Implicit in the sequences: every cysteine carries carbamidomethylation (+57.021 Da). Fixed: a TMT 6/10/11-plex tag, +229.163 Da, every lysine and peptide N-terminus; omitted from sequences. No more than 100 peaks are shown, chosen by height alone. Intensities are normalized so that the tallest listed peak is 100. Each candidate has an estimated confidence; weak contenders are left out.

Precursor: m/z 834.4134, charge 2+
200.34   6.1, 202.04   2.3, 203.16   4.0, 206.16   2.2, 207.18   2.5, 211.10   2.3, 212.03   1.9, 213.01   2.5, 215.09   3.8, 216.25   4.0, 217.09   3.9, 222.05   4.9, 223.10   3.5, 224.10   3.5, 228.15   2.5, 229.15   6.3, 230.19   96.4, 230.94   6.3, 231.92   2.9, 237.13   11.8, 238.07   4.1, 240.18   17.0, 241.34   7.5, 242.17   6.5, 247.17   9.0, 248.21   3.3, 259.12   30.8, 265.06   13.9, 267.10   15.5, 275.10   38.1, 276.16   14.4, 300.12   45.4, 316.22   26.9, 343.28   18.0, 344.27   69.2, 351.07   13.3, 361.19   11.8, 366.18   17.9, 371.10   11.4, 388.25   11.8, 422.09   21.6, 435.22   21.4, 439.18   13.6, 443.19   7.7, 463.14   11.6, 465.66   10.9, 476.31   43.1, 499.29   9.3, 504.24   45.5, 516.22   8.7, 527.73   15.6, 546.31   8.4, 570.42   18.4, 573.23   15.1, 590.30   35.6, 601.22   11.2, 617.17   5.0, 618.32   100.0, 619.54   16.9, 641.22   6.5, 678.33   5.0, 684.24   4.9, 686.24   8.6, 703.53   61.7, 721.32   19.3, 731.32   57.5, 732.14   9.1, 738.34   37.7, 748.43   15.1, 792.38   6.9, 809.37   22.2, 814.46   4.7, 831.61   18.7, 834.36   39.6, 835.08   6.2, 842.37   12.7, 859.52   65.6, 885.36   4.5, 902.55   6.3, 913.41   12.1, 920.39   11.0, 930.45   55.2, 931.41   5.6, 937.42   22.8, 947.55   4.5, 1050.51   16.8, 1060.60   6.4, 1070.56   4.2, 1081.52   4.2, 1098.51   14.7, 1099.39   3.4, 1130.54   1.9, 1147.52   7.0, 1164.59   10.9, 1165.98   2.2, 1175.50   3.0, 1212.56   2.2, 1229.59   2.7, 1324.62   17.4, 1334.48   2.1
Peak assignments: 276.16 is y2 +TR, 439.18 is y3 +Y, 641.22 is y5 +AM, 738.34 is y6 +P, 809.37 is y7 +A, 937.42 is y8 +Q, 1050.51 is y9 +I, 1164.59 is y10 +N, 1324.62 is y11 +C, 344.27 is b1 +N, 504.24 is b2 +C, 618.32 is b3 +N, 731.32 is b4 +I, 859.52 is b5 +Q, 930.45 is b6 +A, 1098.51 is b8 +PA, 1229.59 is b9 +M, 259.12 is y2-NH3, 422.09 is y3-NH3, 721.32 is y6-NH3, 792.38 is y7-NH3, 920.39 is y8-NH3, 1147.52 is y10-NH3, 601.22 is b3-NH3, 842.37 is b5-NH3, 913.41 is b6-NH3, 1081.52 is b8-NH3, 1212.56 is b9-NH3, 316.22 is a1, 476.31 is a2, 590.30 is a3, 902.55 is a6, 1070.56 is a8, 732.14 is b4 13C, 931.41 is b6 13C, 1099.39 is b8 13C
Match: NCNIQAPAMYTR, 99%
Elemental formula: C67[13C]4H115N20[15N]O21S2 | Calculated monoisotopic mass: 1666.8122 Da | Error: +0.0 ppm | Matched intensity: 53% | Bond coverage: 10 of 11 | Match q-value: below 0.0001 | Protein match: Chymopasin (Ctrl, Q9ER05) | Location: 238-249 | Taxon: Mus musculus | Order not fixed by the main ion series: T11-R12

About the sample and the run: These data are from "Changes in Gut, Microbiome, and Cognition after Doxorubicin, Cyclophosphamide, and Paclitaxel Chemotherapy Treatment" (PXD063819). Organism(s): Mus musculus. The proteins were cleaved with trypsin. Instrument used: Orbitrap Eclipse. Low-resolution MS/MS; allow 0.5 m/z on fragment masses.